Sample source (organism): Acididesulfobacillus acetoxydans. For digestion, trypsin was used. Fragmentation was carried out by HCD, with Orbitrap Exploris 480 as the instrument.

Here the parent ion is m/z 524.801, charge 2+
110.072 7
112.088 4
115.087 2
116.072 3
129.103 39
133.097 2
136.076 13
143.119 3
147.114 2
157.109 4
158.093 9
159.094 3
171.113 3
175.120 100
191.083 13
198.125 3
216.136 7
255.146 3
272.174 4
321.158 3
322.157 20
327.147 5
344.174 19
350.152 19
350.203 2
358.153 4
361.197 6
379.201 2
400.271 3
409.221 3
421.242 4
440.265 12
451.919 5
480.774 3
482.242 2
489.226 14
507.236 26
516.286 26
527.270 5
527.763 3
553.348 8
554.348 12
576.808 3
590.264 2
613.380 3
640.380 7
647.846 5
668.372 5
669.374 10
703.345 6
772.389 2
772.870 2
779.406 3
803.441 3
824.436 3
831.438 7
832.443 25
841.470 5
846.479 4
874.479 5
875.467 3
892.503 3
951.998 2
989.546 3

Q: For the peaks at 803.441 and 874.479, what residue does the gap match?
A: It works out to 71.038, which fits alanine (A) (residue mass 71.037).

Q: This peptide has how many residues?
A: The peptide has 8 residues.

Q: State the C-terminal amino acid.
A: Arginine, i.e. R.

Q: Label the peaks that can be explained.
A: 175.120 is y1, 516.286 is precursor-NH3(2+), 136.076 is Imm-Y, 158.093 is y1-NH3, 640.380 is b5, 874.479 is b7, 157.109 is y1-H2O, 112.088 is Imm-R-NH3, 892.503 is y7, 875.467 is y7-NH3, 779.406 is y6, 409.221 is y3, 803.441 is b6

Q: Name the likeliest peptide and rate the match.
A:
#1 RLQLEYAR	fairly confident
Probable co-eluting peptide: GYHLYVGGNGGVKPR (3+, m/z 525.28): 272.174 is y2, 358.153 is b3, 400.271 is y3, 613.380 is y6, 841.470 is y9